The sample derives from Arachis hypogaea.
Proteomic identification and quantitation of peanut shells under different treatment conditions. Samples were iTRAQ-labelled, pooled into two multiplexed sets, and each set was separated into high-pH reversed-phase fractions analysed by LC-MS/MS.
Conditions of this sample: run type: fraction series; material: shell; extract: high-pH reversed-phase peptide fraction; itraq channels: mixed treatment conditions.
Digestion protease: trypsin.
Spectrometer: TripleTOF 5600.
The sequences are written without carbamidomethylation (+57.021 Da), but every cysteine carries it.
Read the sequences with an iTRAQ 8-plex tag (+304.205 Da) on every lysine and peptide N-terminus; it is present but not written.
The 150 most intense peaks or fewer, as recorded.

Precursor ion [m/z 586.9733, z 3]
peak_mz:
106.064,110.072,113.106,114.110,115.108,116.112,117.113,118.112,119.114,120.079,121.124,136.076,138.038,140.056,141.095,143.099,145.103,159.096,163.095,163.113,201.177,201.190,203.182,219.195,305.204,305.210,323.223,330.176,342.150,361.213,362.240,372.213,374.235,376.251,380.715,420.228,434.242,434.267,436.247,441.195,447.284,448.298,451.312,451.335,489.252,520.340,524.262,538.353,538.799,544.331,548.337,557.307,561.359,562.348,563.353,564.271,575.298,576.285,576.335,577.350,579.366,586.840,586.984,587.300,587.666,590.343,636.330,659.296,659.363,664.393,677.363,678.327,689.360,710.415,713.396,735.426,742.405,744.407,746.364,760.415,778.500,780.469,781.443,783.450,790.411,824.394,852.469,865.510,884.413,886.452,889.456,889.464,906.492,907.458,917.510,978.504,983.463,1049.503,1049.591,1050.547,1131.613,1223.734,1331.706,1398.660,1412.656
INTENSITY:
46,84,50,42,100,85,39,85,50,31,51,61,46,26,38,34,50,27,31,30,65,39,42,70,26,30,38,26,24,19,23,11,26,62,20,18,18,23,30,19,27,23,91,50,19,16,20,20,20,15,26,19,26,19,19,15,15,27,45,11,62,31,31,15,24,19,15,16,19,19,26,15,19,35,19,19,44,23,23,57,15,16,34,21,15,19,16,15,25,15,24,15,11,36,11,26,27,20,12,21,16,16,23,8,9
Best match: AAETTEAAMQK
Posterior probability: 99%
Mods: only the fixed ones
Molecular formula: C60[13C]14H127N19[15N]2O25S
Monoisotopic mass: 1757.9443 Da
Intensity explained: 36%
Backbone bonds with an ion: 9 of 10
Source protein: Late embryogenesis abundant protein ECP63-like domain-containing protein (Ahy_B06g082878, A0A444YP60)
Position in protein: 321-331
Protein's organism: Arachis hypogaea
Order not fixed by the main ion series: T5-E6
Fragment assignments: y1 451.312, y2 579.366, y3 710.415, y4 781.443, y5 852.469, b1 376.251, b2 447.284, b3 576.335, b4 677.363, b6 907.458, b7 978.504, y2-H2O 561.359, y2-NH3 562.348, b4-H2O 659.363, b5-H2O 760.415, b6-H2O 889.456, a3 548.337, precursor+++ 586.984, whole tag 305.210, tag reporter 113.106, tag reporter 114.110, tag reporter 115.108, tag reporter 116.112, tag reporter 117.113, tag reporter 118.112, tag reporter 119.114